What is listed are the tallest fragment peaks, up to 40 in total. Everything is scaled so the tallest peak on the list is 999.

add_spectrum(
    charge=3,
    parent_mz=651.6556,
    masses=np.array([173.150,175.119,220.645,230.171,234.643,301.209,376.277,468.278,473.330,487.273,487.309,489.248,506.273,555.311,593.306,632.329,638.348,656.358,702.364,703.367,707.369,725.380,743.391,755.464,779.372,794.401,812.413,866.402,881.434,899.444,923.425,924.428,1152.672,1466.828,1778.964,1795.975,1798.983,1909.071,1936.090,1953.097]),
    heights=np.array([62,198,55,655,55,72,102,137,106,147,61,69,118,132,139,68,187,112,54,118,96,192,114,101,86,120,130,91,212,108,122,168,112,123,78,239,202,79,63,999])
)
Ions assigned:
| m/z | ion |
|---|---|
| 175.119 | y1 |
| 506.273 | y4 |
| 593.306 | y5 |
| 779.372 | y7 |
| 866.402 | y8 |
| 923.425 | y9 |
| 468.278 | b2 |
| 234.643 | b2++ |
| 555.311 | b3 |
| 656.358 | b4 |
| 743.391 | b5 |
| 489.248 | y4-NH3 |
| 638.348 | b4-H2O |
| 725.380 | b5-H2O |
| 812.413 | b6-H2O |
| 899.444 | b7-H2O |
| 230.171 | intact tag |
Candidate: [+229.1629]-THSTSSSLGSGESPFSR (high)
Formula: C78[13C]4H130N23[15N]O31 | Monoisotopic mass: 1951.9438 Da | Backbone bonds with an ion: 10 of 16 | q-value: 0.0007 | Source protein: Protein NDRG3 (NDRG3, Q9UGV2) | Location: 329-345 | Species: Homo sapiens | Measured neutral mass: 1951.945 Da

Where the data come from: Material from Homo sapiens was analysed. Experimental condition: strain: iPSC line with NKX2-1 GFP and SFTPC tdTomato reporters; material: iPSC-derived alveolar epithelial type 2 cells; genotype: doxycycline-inducible KRAS G12D in AAVS1; extract: whole proteome; tmt mix: doxycycline vs vehicle. The digesting enzyme was trypsin. Instrument for these spectra: Q Exactive HF-X. Note that fragments of known charge are reported as if singly charged.